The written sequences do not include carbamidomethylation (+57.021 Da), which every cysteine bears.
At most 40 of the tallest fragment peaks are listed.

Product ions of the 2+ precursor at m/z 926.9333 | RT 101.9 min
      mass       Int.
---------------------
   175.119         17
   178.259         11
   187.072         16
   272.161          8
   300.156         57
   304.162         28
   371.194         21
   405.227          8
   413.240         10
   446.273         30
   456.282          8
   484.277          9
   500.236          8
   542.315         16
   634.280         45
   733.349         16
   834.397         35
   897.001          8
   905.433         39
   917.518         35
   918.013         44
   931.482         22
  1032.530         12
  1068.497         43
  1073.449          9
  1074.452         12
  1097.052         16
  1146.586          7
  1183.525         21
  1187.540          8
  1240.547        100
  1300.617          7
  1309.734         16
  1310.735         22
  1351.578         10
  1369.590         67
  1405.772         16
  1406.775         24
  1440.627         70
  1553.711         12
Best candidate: GEILAEGDYATVSQDER
Certainty: very strong
Elemental formula: C77H121N21O32; Theoretical neutral mass: 1851.8487 Da; Precursor error: +1.8 ppm; Explained intensity: 66%; Backbone bonds with an ion: 13 of 16; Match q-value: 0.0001; Measured neutral mass: 1851.852 Da
Explained peaks: y1+ (175.119); y2+ (304.162); y5+ (634.280); y6+ (733.349); y7+ (834.397); y8+ (905.433); y9+ (1068.497); y10+ (1183.525); y11+ (1240.547); y12+ (1369.590); y13+ (1440.627); y14+ (1553.711); b2+ (187.072); b3+ (300.156); b4+ (413.240); b5+ (484.277); y12-H2O+ (1351.578); a3+ (272.161); a5+ (456.282); int. LAEG (371.194)

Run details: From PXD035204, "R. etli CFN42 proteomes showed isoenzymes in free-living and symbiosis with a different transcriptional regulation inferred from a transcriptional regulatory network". Sample from Rhizobium etli CFN 42. The proteins were cleaved with trypsin. For these measurements the instrument was LTQ and fragmentation was done by HCD.